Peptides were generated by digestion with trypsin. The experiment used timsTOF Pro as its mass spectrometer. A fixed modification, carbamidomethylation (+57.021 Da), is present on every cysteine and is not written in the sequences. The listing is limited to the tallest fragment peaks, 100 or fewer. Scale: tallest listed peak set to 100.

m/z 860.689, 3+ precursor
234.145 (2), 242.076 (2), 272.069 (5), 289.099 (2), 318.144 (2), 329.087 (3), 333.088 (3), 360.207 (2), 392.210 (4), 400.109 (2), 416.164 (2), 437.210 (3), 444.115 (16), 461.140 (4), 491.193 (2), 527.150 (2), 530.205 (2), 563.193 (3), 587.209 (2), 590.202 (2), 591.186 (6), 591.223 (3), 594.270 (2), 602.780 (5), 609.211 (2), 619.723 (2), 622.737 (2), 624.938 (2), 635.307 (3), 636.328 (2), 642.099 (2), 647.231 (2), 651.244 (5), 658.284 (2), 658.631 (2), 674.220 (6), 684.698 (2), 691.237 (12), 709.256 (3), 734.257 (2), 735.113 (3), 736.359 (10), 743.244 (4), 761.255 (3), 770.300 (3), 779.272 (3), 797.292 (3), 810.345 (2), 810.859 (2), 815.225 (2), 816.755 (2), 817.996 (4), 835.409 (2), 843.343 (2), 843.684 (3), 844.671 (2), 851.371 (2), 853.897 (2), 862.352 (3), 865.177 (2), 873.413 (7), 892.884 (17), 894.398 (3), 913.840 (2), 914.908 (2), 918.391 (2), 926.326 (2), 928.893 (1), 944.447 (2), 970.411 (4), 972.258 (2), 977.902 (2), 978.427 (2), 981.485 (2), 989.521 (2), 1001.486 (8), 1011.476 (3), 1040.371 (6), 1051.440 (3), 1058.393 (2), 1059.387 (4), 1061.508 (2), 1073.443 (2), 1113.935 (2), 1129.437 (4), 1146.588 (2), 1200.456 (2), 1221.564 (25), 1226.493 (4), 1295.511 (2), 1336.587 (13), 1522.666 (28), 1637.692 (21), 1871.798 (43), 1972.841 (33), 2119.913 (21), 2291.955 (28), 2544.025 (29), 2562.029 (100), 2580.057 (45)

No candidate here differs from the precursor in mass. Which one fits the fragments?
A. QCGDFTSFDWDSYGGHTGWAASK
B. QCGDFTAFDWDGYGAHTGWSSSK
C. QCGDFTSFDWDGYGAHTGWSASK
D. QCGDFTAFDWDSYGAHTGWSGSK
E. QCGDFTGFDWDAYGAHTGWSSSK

Option C. Ion matches (b and y): 15 for A, 9 for B, 22 for C, 9 for D and 9 for E.

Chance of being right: 0.99
Labelled peaks: 2580.057 prec, 1871.798 y17, 1972.841 y18, 2291.955 y21, 1522.666 y14, 1221.564 y12, 1637.692 y15, 2119.913 y19, 892.884 y16 2+, 444.115 b4-NH3, 1336.587 y13, 736.359 y7, 1001.486 y10, 873.413 y8, 1040.371 b9-H2O, 591.186 b5-NH3, 272.069 b2-NH3, 602.780 y12-NH3 2+, 461.140 b4, 392.210 y4, 1226.493 y22 2+, 1129.437 b20-H2O 2+, 817.996 y22 3+, 329.087 b3-NH3, 437.210 y8 2+, 779.272 b7-NH3, 1051.440 y19-H2O 2+, 709.256 b6, 635.307 y6, 1058.393 b9, 289.099 b2, 234.145 y2, 978.427 y18-NH3 2+, 590.202 b5-H2O, 926.326 b8-NH3, 810.345 y15-H2O 2+, 944.447 y9, 913.840 b16-H2O 2+